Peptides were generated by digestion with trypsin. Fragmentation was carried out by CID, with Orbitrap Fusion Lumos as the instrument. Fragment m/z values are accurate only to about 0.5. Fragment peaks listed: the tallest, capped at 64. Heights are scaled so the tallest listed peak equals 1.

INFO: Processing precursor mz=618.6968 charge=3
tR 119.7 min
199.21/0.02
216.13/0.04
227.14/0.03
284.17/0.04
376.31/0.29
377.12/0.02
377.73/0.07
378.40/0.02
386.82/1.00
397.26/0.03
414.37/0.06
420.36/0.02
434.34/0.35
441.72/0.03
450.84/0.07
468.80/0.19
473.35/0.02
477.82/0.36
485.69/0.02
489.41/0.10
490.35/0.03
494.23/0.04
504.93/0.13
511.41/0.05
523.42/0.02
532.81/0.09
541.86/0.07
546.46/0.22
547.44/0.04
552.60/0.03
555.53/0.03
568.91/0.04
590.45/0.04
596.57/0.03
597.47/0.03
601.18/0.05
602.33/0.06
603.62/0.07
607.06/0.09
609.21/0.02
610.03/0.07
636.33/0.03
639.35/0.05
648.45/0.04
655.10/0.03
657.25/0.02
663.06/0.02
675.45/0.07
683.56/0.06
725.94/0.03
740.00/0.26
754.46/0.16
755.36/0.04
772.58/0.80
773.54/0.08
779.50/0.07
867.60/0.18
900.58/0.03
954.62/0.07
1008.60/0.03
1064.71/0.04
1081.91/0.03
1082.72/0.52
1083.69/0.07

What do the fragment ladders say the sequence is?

Converting the precursor at m/z 618.6968 (3+) to neutral mass gives 1853.069 Da.

y ladder, read from the C-terminal end, beginning with water plus a proton (19.018):
y1 376.31: +357.29 = K(+229.16)
y2 489.41: +113.10 = L/I
y3 546.46: +57.05 = G
y4 675.45: +128.99 = E
y5 772.58: +97.13 = P
y6 900.58: +128.00 = Q
From the end of the y ladder to the whole peptide (MH+): 953.50 = an open gap

b series, N-terminal residue first, counted from a proton (1.007):
b(n) 511.41: +510.40 = an open gap
b(n) 754.46: +243.05 = possibly D + Q, or E + N, or G + W, or R + S (order not shown)
b(n) 867.60: +113.14 = L/I
b(n) 954.62: +87.02 = S
b(n) 1082.72: +128.10 = Q

These steps get as far as {510.40}{243.05}LSQPEGLK(tmt), leaving the gaps open. L stands for leucine or isoleucine, which have the same mass.

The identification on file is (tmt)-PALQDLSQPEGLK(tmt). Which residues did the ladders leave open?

510.40: (tmt)-PAL, 510.337 by calculation
243.05: QD, 243.086 by calculation
Its calculated mass is 1853.066 Da, and the precursor gives 1853.069.

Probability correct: 0.99
Annotation:
376.31 → y1
489.41 → y2
546.46 → y3
675.45 → y4
772.58 → y5
386.82 → y5++
900.58 → y6
450.84 → y6++
511.41 → b3
754.46 → b5
867.60 → b6
434.34 → b6++
954.62 → b7
477.82 → b7++
1082.72 → b8
590.45 → b9++
683.56 → b11++
740.00 → b12++
468.80 → b7-H2O++
1064.71 → b8-H2O
532.81 → b8-H2O++
377.12 → y1 13C
490.35 → y2 13C
547.44 → y3 13C
755.36 → b5 13C
773.54 → y5 13C